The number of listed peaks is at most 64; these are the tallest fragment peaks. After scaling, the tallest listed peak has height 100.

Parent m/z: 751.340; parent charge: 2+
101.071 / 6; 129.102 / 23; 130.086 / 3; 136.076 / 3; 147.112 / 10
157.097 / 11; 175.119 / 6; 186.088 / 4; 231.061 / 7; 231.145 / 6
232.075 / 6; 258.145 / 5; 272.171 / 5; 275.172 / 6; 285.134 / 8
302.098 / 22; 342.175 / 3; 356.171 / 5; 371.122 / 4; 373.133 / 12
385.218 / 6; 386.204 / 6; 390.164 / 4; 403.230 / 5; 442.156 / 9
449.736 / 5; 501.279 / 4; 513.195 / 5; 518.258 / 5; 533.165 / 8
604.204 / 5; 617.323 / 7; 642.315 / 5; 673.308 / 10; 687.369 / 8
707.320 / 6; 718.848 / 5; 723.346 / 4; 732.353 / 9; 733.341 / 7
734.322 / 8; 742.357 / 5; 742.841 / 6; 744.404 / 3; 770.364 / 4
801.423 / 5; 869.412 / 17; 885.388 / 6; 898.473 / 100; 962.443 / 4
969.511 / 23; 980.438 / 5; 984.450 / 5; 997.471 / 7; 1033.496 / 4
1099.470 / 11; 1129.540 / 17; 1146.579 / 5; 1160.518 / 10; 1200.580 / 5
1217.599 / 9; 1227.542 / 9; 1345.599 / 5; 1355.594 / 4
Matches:
- DDAAC[Carbamidomethyl]APGATAGATPR - 99%
Mods: carbamidomethylation on C5 | Formula: C59H96N20O24S | Bond coverage: 10 of 15 | Stretches of unproven order: A9-A11, G12-T14
Interpreted peaks:
175.12 → y1+
272.17 → y2+
501.28 → y5+
744.40 → y8+
801.42 → y9+
898.47 → y10+
449.74 → y10++
969.51 → y11+
1129.54 → y12+
1200.58 → y13+
231.06 → b2+
302.10 → b3+
373.13 → b4+
533.17 → b5+
604.20 → b6+
232.08 → int(AC[Carbamidomethyl])

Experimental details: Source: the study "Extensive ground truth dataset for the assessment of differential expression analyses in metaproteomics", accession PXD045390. A ground-truth metaproteomics dataset built to benchmark statistical methods for differential protein abundance. Six microbes were grown in biological quadruplicate under one or two conditions (temperature, light, medium, or closely related strains) and their peptides were mixed at defined ratios into three background matrices (mouse feces, sterile corn root, gnotobiotic mouse feces), giving 13 mixes of different complexity in quadruplicate; pure cultures were also measured. Proteolysis: trypsin. The measurements used Orbitrap Exploris 480 as the mass spectrometer and HCD for fragmentation.